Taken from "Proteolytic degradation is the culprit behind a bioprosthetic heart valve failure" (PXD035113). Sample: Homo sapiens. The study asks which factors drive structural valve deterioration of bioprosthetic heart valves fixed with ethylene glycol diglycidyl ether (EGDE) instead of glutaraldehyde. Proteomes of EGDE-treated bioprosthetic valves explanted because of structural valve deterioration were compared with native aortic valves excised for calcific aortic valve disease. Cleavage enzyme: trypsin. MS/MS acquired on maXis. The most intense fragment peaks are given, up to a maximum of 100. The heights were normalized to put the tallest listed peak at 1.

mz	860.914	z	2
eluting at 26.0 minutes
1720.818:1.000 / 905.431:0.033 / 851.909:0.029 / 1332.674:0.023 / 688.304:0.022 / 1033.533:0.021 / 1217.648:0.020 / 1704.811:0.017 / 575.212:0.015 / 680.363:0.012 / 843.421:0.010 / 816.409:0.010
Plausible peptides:
1) C(cam)EVDALKGTNESLER [probable]
Modifications: carbamidomethylation on C1 | Share of listed intensity explained: 94% | Cleavages seen: 5 of 14 | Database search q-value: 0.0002 | From protein: Vimentin (VIM, P08670) | Position in protein: 328-342 | Organism: Homo sapiens | Specificity: one end was not made by the enzyme | Order not shown by the fragments: C1-V3, G8-R15
Explained peaks: precursor+ (1720.82), y8+ (905.43), precursor-H2O++ (851.91), y12+ (1332.67), y9+ (1033.53), y11+ (1217.65), b5+ (575.21)